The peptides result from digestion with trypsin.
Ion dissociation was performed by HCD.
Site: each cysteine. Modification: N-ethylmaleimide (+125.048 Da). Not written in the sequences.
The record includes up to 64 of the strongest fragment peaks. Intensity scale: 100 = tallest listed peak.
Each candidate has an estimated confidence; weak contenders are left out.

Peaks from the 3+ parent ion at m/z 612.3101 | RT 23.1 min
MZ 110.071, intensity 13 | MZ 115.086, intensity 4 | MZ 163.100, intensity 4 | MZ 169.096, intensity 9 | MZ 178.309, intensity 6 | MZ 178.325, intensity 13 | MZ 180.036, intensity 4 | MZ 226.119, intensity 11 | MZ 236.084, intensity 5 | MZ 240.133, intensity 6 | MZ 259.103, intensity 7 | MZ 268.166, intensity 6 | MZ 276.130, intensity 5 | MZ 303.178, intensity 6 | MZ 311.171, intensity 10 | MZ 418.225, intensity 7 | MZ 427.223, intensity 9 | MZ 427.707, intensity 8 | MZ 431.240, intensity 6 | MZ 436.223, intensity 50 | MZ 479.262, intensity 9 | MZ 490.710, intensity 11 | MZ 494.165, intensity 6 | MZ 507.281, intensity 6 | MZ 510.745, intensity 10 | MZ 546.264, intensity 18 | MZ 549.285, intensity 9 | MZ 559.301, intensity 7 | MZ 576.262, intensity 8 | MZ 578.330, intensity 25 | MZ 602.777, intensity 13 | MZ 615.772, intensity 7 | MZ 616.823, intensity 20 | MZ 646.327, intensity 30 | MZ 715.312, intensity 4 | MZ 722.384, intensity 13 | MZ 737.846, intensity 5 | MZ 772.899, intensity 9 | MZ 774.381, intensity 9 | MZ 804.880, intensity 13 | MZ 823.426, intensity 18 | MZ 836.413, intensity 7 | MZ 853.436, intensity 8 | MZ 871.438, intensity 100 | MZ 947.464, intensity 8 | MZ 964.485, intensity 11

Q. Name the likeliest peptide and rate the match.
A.
* APAAPAVSNGQPQSQQQR, near certain

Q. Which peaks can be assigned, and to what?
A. 169.10 -> b2 | 226.12 -> QP internal | 240.13 -> b3 | 259.10 -> SNG internal | 268.17 -> PAV internal | 303.18 -> y2 | 311.17 -> b4 | 427.22 -> y7-H2O++ | 427.71 -> y7-NH3++ | 431.24 -> y3 | 436.22 -> y7++ | 479.26 -> b6 | 559.30 -> y4 | 578.33 -> b7 | 646.33 -> y5 | 774.38 -> y6 | 836.41 -> b10 | 853.44 -> y7-H2O | 871.44 -> y7 | 947.46 -> b11-NH3 | 964.49 -> b11